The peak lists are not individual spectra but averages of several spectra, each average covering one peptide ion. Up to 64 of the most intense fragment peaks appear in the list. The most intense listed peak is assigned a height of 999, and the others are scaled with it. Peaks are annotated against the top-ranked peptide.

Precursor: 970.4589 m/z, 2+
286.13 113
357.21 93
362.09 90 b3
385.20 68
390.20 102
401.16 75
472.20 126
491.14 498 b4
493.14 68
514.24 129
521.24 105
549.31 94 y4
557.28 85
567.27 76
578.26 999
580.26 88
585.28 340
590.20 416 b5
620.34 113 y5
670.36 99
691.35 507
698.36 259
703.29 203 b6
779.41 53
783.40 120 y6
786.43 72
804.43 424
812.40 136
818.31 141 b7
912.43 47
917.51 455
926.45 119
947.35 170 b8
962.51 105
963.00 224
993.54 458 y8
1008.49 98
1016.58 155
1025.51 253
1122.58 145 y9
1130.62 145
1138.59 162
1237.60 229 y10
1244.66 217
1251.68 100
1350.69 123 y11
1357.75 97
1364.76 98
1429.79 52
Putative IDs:
* DDMEVLDEPLYANFLR, very high
Modified residues: none | Elemental formula: C86H130N20O29S | Theoretical neutral mass: 1938.9033 Da | Cleavages seen: 9 of 15

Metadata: Sample organism: Zea mays. Fragmentation mode: CID.